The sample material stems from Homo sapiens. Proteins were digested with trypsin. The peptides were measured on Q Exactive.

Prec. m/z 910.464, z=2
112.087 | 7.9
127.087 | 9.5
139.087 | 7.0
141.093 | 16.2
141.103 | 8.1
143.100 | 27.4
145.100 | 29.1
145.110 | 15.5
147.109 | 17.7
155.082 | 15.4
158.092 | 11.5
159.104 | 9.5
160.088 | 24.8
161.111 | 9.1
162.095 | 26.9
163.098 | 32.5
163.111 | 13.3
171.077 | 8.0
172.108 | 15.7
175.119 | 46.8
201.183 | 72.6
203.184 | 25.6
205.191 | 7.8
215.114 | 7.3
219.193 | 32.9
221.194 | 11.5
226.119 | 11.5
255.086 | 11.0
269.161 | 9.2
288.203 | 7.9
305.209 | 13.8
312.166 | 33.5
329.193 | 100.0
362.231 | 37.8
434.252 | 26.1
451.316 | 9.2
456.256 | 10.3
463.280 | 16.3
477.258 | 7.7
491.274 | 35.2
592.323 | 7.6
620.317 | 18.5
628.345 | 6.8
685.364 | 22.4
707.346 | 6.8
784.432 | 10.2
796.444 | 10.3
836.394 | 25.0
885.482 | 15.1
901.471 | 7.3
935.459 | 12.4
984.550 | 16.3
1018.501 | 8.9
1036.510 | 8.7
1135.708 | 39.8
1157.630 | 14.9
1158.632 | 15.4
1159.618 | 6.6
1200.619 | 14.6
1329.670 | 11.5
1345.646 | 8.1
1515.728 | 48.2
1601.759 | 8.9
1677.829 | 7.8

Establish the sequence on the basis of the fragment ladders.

The precursor m/z of 910.464 at charge 2+ translates to a neutral mass of 1818.913 Da.

y ladder, read from the C-terminal end, beginning with water plus a proton (19.018):
y1 175.119: +156.101 = R
y3 329.193: +154.074 = perhaps G + P (order unknown)
y(n) 628.345: +299.152 = perhaps L/I + W (order unknown)
y(n) 685.364: +57.019 = G
y(n) 784.432: +99.068 = V
y(n) 885.482: +101.050 = T
y(n) 984.550: +99.068 = V
y(n) 1200.619: +216.069 = perhaps D + T, or E + S (order unknown)
y(n) 1329.670: +129.051 = E
From the final y ion to the whole peptide (MH+): 490.25 = perhaps A + D, or E + G, after taking off the terminal +304.21 (order unknown)

b ions in order from the N-terminus, measured from a proton (1.007):
b1 362.231: +361.224 = G with the terminal +304.21
b2 491.274: +129.043 = E
b3 620.317: +129.043 = E
b4 707.346: +87.029 = S
b5 836.394: +129.048 = E
b6 935.459: +99.065 = V
b7 1036.510: +101.051 = T

These singly charged ions give only part of the sequence: (+304.21)-GEESEVTVG[299.152 Da][154.074 Da]R.

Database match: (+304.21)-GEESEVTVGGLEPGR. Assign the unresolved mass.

299.152: GLE, 299.148 by calculation
154.074: PG, 154.074 by calculation
Peptide mass: 1818.927 Da (calculated).

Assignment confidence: high
Labelled peaks: 112.09 is R-NH3 immonium | 127.09 is int(PG-CO) | 155.08 is int(PG) | 158.09 is y1-NH3+ | 175.12 is y1+ | 215.11 is y2-NH3+ | 312.17 is y3-NH3+ | 329.19 is y3+ | 362.23 is b1+ | 463.28 is a2+ | 491.27 is b2+ | 592.32 is a3+ | 620.32 is b3+ | 628.35 is y6+ | 685.36 is y7+ | 707.35 is b4+ | 784.43 is y8+ | 836.39 is b5+ | 885.48 is y9+ | 901.47 is prec-H2O++ | 935.46 is b6+ | 984.55 is y10+ | 1018.50 is b7-H2O+ | 1036.51 is b7+ | 1200.62 is y12+ | 1329.67 is y13+